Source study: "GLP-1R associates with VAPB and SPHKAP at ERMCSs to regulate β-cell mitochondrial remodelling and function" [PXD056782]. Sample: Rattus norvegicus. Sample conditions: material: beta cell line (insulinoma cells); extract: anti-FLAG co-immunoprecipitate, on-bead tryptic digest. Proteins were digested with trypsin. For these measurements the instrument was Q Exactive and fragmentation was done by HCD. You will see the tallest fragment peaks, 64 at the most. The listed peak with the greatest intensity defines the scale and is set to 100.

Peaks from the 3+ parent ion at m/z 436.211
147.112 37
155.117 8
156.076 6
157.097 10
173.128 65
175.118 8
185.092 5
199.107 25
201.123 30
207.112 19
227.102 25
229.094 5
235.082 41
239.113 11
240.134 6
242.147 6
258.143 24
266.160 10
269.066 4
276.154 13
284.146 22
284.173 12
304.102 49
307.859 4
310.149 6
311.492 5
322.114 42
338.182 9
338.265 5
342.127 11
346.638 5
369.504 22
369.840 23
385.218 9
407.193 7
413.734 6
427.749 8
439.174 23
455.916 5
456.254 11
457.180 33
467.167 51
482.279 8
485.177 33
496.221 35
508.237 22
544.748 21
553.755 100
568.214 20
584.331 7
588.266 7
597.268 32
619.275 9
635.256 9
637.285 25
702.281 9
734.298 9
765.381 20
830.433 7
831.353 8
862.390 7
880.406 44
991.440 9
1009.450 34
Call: LSPEDKETMEK 99%
Mods: none
Elemental formula: C54H91N13O22S
Intensity explained: 55%
Backbone bonds with an ion: 10 of 10
Protein match: Endoplasmic reticulum chaperone BiP (Hspa5, P06761)
Location: 586-596
Taxon: Rattus norvegicus
Order not shown by the fragments: none
Annotation: 147.112: y1, 157.097: int. SP-CO, 173.128: a2, 185.092: int. SP, 199.107: int. PE-CO, 201.123: b2, 227.102: int. PE, 258.143: y2-H2O, 276.154: y2, 342.127: int. PED, 369.504: y9 3+, 369.840: y9 3+ M+1, 407.193: y3, 496.221: y8-H2O 2+, 508.237: y4, 544.748: y9-H2O 2+, 553.755: y9 2+, 588.266: y10-H2O 2+, 597.268: y10 2+, 619.275: y5-H2O, 637.285: y5, 765.381: y6, 862.390: y7-H2O, 880.406: y7, 991.440: y8-H2O, 1009.450: y8